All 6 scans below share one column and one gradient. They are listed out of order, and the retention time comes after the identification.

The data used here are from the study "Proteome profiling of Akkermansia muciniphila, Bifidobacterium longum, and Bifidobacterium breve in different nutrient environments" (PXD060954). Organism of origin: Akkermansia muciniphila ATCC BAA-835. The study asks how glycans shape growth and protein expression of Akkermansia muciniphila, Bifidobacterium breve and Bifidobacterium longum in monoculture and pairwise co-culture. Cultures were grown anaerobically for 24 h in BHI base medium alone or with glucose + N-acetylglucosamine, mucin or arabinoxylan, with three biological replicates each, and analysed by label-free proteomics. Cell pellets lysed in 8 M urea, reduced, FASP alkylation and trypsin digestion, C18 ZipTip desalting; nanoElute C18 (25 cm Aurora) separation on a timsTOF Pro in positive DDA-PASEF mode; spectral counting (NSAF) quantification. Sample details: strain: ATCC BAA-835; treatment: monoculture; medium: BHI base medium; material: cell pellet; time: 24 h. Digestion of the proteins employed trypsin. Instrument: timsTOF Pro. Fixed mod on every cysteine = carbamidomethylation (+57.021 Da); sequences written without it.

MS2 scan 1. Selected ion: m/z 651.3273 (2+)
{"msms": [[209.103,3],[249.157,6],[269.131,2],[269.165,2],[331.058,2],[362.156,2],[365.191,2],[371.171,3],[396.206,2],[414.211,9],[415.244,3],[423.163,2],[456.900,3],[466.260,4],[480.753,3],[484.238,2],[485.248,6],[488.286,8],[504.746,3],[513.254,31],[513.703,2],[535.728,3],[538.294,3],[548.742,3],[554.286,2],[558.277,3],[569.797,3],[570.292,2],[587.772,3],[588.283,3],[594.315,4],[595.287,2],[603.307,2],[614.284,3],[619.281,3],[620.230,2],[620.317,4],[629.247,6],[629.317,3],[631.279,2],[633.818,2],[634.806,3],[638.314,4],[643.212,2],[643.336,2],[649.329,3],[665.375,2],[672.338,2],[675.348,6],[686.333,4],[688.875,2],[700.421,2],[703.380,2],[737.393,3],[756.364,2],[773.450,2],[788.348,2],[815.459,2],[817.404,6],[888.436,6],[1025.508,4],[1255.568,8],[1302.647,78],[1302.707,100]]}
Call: YIHADVDAIER
Reliability: 0.99
Labelled peaks: y4 = 488.286 | y5 = 603.307 | y7 = 817.404 | y8 = 888.436 | y9 = 1025.508 | y9++ = 513.254 | y10++ = 569.797 | b3 = 414.211 | b4 = 485.248 | y9-NH3++ = 504.746 | b3-H2O = 396.206 | a2 = 249.157
Recorded at 14.4 min

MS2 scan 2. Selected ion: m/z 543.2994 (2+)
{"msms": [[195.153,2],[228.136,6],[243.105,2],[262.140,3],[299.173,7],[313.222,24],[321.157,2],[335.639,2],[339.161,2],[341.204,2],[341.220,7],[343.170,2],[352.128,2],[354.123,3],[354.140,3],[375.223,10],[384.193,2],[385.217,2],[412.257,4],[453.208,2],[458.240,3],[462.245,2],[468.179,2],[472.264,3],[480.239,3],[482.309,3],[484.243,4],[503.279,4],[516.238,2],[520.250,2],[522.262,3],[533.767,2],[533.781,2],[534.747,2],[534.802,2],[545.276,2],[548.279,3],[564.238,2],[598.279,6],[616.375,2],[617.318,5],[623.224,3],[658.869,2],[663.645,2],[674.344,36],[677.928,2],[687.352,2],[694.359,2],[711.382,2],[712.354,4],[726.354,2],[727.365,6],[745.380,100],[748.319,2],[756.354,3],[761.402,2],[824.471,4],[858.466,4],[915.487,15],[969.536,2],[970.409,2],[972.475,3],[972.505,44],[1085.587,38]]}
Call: LGGIAGNQIDK
Reliability: 0.99
Labelled peaks: y2 = 262.140 | y3 = 375.223 | y4 = 503.279 | y5 = 617.318 | y6 = 674.344 | y7 = 745.380 | y8 = 858.466 | y9 = 915.487 | y9++ = 458.240 | y10 = 972.505 | b3 = 228.136 | b4 = 341.220 | b5 = 412.257 | b8 = 711.382 | b9 = 824.471 | y7-H2O = 727.365 | b8-NH3 = 694.359 | a4 = 313.222 | parent = 1085.587 | internal GGIA = 299.173
Recorded at 19.9 min

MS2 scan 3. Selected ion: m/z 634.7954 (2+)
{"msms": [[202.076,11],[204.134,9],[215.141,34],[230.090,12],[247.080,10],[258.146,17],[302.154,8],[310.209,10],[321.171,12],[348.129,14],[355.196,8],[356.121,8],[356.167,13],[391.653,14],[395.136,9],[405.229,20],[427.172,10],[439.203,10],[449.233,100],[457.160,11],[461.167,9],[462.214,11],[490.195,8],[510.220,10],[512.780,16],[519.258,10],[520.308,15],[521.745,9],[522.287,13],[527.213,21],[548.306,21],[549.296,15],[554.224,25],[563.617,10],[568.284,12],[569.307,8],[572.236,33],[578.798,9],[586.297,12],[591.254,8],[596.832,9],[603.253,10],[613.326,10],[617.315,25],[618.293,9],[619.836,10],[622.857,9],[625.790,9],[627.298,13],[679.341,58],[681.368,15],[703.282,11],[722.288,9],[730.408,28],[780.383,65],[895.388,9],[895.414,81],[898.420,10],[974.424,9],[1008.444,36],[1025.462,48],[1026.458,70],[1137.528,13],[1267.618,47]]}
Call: EIMDTMVGASSK
Reliability: 0.99
Labelled peaks: y3 = 321.171 | y5 = 449.233 | y6 = 548.306 | y7 = 679.341 | y8 = 780.383 | y9 = 895.414 | y10 = 1026.458 | y9-H2O++ = 439.203 | y10-H2O = 1008.444 | b3-H2O = 356.167 | b5-H2O = 572.236 | b6-H2O = 703.282 | a2 = 215.141 | parent-H2O++ = 625.790
Recorded at 15.5 min

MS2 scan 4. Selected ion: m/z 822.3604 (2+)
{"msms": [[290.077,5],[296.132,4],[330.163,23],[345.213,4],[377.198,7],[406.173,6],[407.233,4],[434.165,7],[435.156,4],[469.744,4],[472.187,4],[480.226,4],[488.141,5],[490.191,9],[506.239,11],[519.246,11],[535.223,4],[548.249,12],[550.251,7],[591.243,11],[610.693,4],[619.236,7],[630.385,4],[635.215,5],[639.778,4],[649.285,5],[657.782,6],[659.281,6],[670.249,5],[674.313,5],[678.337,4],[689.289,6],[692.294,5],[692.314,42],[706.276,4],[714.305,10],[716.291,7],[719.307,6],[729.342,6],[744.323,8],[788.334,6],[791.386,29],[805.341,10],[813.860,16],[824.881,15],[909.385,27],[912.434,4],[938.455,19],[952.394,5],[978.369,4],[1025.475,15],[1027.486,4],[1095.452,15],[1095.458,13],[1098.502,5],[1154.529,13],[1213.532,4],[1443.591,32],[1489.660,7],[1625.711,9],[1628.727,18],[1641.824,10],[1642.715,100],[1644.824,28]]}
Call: SLECESFVWEMAR
Reliability: 0.99
Labelled peaks: y3 = 377.198 | y4 = 506.239 | y5 = 692.314 | y6 = 791.386 | y7 = 938.455 | y8 = 1025.475 | y9 = 1154.529 | y10++ = 657.782 | y11 = 1443.591 | b3 = 330.163 | b4 = 490.191 | b5 = 619.236 | b6 = 706.276 | b8 = 952.394 | y5-H2O = 674.313 | b4-H2O = 472.187 | a5 = 591.243 | parent-NH3++ = 813.860
Recorded at 21.3 min

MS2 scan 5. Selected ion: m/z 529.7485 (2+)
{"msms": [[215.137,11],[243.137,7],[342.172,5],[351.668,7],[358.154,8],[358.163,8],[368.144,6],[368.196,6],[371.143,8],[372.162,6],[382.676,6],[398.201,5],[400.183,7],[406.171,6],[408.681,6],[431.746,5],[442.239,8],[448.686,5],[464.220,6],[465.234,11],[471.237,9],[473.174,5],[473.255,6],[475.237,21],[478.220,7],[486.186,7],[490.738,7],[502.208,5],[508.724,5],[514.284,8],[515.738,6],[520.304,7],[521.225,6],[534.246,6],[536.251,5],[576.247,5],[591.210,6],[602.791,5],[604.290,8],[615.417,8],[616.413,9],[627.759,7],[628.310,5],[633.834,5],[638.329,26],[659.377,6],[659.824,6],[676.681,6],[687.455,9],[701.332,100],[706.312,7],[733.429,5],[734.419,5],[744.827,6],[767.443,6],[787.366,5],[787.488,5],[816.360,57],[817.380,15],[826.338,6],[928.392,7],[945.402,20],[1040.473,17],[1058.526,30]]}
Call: LEDPEWNR
Reliability: 0.98
Labelled peaks: y3 = 475.237 | y4 = 604.290 | y5 = 701.332 | y6 = 816.360 | y6++ = 408.681 | y7 = 945.402 | b2 = 243.137 | b3 = 358.163 | y5-H2O++ = 342.172 | y7-NH3 = 928.392 | a2 = 215.137
Recorded at 17.8 min

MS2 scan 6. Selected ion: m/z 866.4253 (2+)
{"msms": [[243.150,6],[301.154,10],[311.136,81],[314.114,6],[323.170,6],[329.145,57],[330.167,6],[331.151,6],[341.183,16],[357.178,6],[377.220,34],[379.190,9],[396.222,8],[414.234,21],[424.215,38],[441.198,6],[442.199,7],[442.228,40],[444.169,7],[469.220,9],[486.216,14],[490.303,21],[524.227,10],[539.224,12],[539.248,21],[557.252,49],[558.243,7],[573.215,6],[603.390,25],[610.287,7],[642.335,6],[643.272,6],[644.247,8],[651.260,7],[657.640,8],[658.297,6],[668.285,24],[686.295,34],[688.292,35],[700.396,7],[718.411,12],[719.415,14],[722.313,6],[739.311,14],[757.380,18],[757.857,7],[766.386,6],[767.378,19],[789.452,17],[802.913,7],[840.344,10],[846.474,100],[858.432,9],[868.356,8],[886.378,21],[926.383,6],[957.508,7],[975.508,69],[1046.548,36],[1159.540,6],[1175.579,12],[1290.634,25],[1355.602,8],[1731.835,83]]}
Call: EAQLDEAEGADILMVK
Reliability: 0.99
Labelled peaks: y3 = 377.220 | y4 = 490.303 | y5 = 603.390 | y6 = 718.411 | y7 = 789.452 | y8 = 846.474 | y9 = 975.508 | y10 = 1046.548 | y11 = 1175.579 | y12 = 1290.634 | y14++ = 766.386 | b3 = 329.145 | b4 = 442.228 | b5 = 557.252 | b6 = 686.295 | b8 = 886.378 | y6-H2O = 700.396 | y9-H2O = 957.508 | y14-H2O++ = 757.380 | b3-H2O = 311.136 | b4-H2O = 424.215 | b5-H2O = 539.248 | b6-H2O = 668.285 | b7-H2O = 739.311 | b8-H2O = 868.356 | b9-NH3 = 926.383 | a3 = 301.154 | a4 = 414.234 | a6 = 658.297 | parent = 1731.835 | internal QLD = 357.178 | internal QLDE = 486.216
Recorded at 19.5 min